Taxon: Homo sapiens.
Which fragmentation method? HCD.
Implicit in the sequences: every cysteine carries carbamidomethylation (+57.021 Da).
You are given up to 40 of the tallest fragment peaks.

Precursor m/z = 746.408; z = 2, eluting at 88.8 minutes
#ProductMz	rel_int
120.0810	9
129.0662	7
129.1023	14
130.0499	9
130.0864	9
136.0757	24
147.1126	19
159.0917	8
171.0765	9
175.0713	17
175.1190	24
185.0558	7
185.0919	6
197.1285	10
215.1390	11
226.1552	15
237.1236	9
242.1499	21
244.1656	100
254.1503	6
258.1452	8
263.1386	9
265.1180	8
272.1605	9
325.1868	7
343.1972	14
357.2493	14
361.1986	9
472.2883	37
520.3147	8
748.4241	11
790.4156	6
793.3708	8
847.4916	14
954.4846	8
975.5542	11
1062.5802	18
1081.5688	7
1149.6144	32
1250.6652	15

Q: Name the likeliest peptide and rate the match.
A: AGLTSSQVDLYIPK - 0.99

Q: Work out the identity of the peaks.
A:
* 129.07 = b2
* 129.10 = y1-H2O
* 130.09 = y1-NH3
* 136.08 = immonium Y
* 147.11 = y1
* 175.07 = internal SS
* 197.13 = internal LT-H2O
* 215.14 = internal LT
* 226.16 = y2-H2O
* 242.15 = b3
* 244.17 = y2
* 254.15 = internal GLT-H2O
* 272.16 = internal GLT
* 325.19 = b4-H2O
* 343.20 = b4
* 357.25 = y3
* 520.31 = y4
* 748.42 = y6
* 847.49 = y7
* 954.48 = b10-H2O
* 975.55 = y8
* 1062.58 = y9
* 1149.61 = y10
* 1250.67 = y11